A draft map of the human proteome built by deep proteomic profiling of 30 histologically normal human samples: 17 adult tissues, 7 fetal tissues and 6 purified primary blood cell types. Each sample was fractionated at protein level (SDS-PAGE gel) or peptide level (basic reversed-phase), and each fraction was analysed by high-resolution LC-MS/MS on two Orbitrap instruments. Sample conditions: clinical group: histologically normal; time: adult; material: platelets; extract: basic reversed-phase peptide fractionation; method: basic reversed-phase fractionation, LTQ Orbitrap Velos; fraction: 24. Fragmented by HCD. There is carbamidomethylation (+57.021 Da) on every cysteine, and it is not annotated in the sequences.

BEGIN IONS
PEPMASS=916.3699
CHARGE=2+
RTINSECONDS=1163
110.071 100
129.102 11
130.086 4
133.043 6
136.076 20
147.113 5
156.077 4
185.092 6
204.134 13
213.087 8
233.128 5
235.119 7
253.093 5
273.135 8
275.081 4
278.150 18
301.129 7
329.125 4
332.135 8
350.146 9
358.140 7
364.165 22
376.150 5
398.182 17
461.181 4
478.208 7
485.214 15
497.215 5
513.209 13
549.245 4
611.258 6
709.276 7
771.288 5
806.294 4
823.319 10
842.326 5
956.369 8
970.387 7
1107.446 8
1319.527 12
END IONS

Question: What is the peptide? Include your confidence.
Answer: DPYHPDHFNCANCGK
Estimated confidence: 0.99

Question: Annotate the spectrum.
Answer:
147.113: y1
204.134: y2
364.165: y3
478.208: y4
549.245: y5
709.276: y6
823.319: y7
970.387: y8
1107.446: y9
1319.527: y11
213.087: b2
376.150: b3
513.209: b4
129.102: y1-H2O
130.086: y1-NH3
461.181: y4-NH3
806.294: y7-NH3
358.140: b3-H2O
185.092: a2
485.214: a4
235.119: internal HP
253.093: internal DH
273.135: internal YH-CO
275.081: internal NC
301.129: internal YH
350.146: internal HPD
398.182: internal PYH
497.215: internal PDHF
611.258: internal PDHFN
771.288: internal PDHFNC
110.071: imm. H
133.043: imm. C(cam)
136.076: imm. Y

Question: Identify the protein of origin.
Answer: LIM and senescent cell antigen-like-containing domain protein 1 (LIMS1, P48059), residues 152 to 166.

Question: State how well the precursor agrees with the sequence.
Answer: m/z (calc) = 916.3674; error = +2.7 ppm.